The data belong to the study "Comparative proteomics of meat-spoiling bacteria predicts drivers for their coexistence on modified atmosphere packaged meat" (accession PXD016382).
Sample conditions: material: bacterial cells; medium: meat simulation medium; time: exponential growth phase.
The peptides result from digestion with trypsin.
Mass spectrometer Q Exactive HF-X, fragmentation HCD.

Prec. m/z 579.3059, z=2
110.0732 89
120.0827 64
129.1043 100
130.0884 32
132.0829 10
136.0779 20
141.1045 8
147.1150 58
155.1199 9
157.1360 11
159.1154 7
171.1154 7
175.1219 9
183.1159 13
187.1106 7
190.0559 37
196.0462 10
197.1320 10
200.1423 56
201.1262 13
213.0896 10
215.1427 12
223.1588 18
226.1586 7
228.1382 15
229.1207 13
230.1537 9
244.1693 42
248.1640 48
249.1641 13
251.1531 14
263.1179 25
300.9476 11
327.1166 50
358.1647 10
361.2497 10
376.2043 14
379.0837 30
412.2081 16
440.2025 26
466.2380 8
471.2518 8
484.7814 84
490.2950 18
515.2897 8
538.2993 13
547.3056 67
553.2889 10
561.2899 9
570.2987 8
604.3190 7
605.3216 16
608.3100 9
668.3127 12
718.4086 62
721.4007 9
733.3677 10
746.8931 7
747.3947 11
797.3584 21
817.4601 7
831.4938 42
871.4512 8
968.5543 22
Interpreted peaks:
147.1150	y1+ +K
248.1640	y2+ +T
361.2497	y3+ +I
490.2950	y4+ +E
605.3216	y5+ +D
718.4086	y6+ +L
831.4938	y7+ +I
968.5543	y8+ +H
484.7814	y8++
190.0559	b1+ +(+42.01)-M(+15.99)
327.1166	b2+ +H
440.2025	b3+ +I
553.2889	b4+ +L
668.3127	b5+ +D
797.3584	b6+ +E
129.1043	y1-H2O+
130.0884	y1-NH3+
230.1537	y2-H2O+
263.1179	b2-CH4SO+
376.2043	b3-CH4SO+
604.3190	b5-CH4SO+
412.2081	a3+
547.3056	parent-CH4SO++
570.2987	parent-H2O++
197.1320	int(IT-H2O)
201.1262	int(LD-CO)
215.1427	int(IT)
223.1588	int(HI-CO)
229.1207	int(LD)
251.1531	int(HI)
358.1647	int(LDE)
471.2518	int(ILDE)
110.0732	imm H
Potential peptides:
1. (+42.01)-M(+15.99)HILDEITK (confidence 99%)
Modifications: acetylation on the N-terminus and oxidation on M1; Calculated mass: 1156.5798 Da; Matched intensity: 68%; Cleavages seen: 8 of 8; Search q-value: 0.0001; Source protein: Large ribosomal subunit protein bL19 (rplS, A0A1D2L9U0); Taxon: Brochothrix thermosphacta; Residues whose order the peaks leave open: none